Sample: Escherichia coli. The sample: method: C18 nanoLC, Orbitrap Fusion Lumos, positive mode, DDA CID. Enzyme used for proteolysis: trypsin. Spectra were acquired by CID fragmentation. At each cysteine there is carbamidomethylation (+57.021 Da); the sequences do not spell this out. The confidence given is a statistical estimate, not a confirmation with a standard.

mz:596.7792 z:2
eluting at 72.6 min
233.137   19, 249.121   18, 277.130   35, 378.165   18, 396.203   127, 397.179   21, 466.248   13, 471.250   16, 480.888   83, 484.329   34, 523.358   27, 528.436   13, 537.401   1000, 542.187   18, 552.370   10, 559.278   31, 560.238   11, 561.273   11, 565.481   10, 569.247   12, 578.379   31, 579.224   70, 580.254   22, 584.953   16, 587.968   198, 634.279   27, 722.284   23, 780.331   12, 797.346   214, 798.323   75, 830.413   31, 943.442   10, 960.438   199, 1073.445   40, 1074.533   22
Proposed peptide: QENVYYYIT
Estimated probability: 70%
Lower-ranked matches: none close
Fragment ions: y3 = 396.20, y4 = 559.28, b5 = 634.28, b6-NH3 = 780.33, b6 = 797.35, b7 = 960.44